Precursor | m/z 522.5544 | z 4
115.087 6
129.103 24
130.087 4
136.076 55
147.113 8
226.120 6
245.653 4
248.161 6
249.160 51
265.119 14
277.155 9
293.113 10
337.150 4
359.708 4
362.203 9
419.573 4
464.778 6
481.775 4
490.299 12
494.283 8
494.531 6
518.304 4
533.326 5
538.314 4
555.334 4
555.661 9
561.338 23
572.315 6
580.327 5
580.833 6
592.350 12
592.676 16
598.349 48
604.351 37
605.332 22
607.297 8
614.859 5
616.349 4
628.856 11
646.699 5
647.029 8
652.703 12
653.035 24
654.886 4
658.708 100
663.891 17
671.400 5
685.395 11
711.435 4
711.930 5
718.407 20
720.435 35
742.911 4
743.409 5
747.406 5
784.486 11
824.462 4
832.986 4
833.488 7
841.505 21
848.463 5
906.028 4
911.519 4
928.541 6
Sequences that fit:
1) LYENKIERLPILDKNTK (99%)
Chemical formula: C94H159N25O28 | Calculated mass: 2086.1786 Da | Precursor mass error: +4.7 ppm | Matched intensity: 74% | Bond coverage: 14 of 16 | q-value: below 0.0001 | Species: Methanococcus maripaludis | Residues whose order the peaks leave open: E7-L9
Fragment ions: 147.113 = y1+, 248.161 = y2+, 362.203 = y3+, 490.299 = y4+, 245.653 = y4++, 605.332 = y5+, 718.407 = y6+, 359.708 = y6++, 928.541 = y8+, 464.778 = y8++, 663.891 = y11++, 720.435 = y12++, 784.486 = y13++, 841.505 = y14++, 561.338 = y14+++, 906.028 = y15++, 604.351 = y15+++, 658.708 = y16+++, 494.283 = y16++++, 277.155 = b2+, 580.327 = b9++, 628.856 = b10++, 419.573 = b10+++, 685.395 = b11++, 129.103 = y1-H2O+, 130.087 = y1-NH3+, 911.519 = y8-NH3+, 654.886 = y11-H2O++, 711.435 = y12-H2O++, 711.930 = y12-NH3++, 832.986 = y14-NH3++, 743.409 = b6-H2O+, 249.160 = a2+, 265.119 = YE-CO internal, 293.113 = YE internal, 136.076 = Y immonium, 494.531 = y16++++ 13C, 580.833 = b9++ 13C, 833.488 = y14-NH3++ 13C

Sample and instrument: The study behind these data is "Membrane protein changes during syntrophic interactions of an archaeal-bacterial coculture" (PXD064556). The study covers Nitratidesulfovibrio vulgaris str. Hildenborough and Methanococcus maripaludis S2. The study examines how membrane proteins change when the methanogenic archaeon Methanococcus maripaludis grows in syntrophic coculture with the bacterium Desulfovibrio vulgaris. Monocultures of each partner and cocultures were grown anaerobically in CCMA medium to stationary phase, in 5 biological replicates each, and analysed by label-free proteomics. Conditions of this sample: treatment: monoculture; material: whole cells; medium: CCMA medium, anaerobic, 37 °C; time: stationary phase. Proteolytic enzyme: trypsin. Instrument: Orbitrap Exploris 480, HCD.